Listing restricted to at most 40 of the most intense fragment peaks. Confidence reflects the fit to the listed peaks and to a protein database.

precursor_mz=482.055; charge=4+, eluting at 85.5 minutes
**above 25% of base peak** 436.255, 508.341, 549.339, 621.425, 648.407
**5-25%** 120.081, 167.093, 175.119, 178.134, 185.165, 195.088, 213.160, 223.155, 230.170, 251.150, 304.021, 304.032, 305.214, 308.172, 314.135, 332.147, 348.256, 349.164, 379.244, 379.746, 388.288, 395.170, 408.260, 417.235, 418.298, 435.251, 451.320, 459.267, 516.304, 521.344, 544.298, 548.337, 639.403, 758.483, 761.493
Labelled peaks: 167.093 [int. GH-CO], 185.165 [int. IV-CO], 195.088 [int. GH], 213.160 [int. IV], 223.155 [int. HL-CO], 251.150 [int. HL], 305.214 [intact tag], 308.172 [int. LGH], 332.147 [int. GHH], 379.746 [y4^2+], 408.260 [a1], 436.255 [b1], 451.320 [y1], 508.341 [y2], 521.344 [a2], 549.339 [b2], 621.425 [y3], 639.403 [y9^2+], 648.407 [b3], 758.483 [y4], 761.493 [b4]
Assignment: (tmtpro)-MIVIVLGHHLGK(tmtpro) - confident
Chemical formula: C77[13C]14H155N19[15N]4O19S
Explained intensity: 75%
Bond coverage: 8 of 11
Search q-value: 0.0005
Residues whose order the peaks leave open: V5-H8

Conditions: The sample material stems from Rattus norvegicus. Sample conditions: strain: Wistar (RjHan:WI), male; material: liver; fraction: 2. The digesting enzyme was trypsin. Instrument = Q Exactive HF; fragmentation = HCD.